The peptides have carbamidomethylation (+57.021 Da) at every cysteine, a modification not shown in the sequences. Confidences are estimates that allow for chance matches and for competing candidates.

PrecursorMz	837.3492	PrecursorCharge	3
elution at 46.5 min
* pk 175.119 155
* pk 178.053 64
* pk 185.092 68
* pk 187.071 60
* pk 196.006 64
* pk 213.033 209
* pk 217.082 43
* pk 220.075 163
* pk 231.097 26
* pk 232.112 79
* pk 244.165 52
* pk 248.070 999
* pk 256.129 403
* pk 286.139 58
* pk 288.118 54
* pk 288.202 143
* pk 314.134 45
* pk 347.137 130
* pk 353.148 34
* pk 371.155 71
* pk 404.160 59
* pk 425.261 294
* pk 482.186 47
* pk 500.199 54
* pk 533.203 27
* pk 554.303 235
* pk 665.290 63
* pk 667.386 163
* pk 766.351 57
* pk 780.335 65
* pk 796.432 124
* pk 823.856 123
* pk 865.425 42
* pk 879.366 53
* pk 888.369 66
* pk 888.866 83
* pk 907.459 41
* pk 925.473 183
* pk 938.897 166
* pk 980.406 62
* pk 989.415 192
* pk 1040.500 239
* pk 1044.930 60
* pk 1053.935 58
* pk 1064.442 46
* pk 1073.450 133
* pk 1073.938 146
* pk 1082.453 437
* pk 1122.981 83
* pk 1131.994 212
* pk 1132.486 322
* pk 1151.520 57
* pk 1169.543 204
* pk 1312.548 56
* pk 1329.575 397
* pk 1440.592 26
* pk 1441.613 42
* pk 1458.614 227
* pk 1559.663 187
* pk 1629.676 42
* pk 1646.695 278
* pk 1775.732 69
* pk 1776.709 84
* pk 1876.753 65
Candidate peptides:
1. SCVGETTESTQ[Deamidated]CEDEELEHLR 0.99
PTMs: deamidation on Q11 | Monoisotopic mass: 2509.0221 Da | Intensity explained: 82% | Cleavages seen: 19 of 20 | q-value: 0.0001 | Species: Homo sapiens
Peak assignments: 175.119 y1; 187.071 int GE; 217.082 int ES; 220.075 a2; 231.097 int ET; 248.070 b2; 286.139 int VGE; 288.118 int GET; 288.202 y2; 347.137 b3; 404.160 b4; 425.261 y3; 533.203 b5; 554.303 y4; 665.290 y10²⁺; 667.386 y5; 780.335 y12²⁺; 796.432 y6; 823.856 y13²⁺; 879.366 y14-H2O²⁺; 888.369 y14²⁺; 888.866 y14²⁺ iso1; 907.459 y7-H2O; 925.473 y7; 938.897 y15²⁺; 980.406 y16-H2O²⁺; 989.415 y16²⁺; 1040.500 y8; 1044.930 y17-H2O²⁺; 1053.935 y17²⁺; 1073.450 y18-H2O²⁺; 1073.938 y18-NH3²⁺; 1082.453 y18²⁺; 1122.981 y19-H2O²⁺; 1131.994 y19²⁺; 1132.486 y19²⁺ iso1; 1169.543 y9; 1312.548 y10-NH3; 1329.575 y10; 1440.592 y11-H2O; 1458.614 y11; 1559.663 y12; 1629.676 y13-NH3; 1646.695 y13; 1775.732 y14

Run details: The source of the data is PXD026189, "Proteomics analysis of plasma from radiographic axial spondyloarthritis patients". This one is from Homo sapiens. Experimental condition: material: depleted plasma; treatment: adalimumab; clinical group: axial spondyloarthritis, non-responder. Proteolytic enzyme: trypsin. Instrument for these spectra: Q Exactive HF.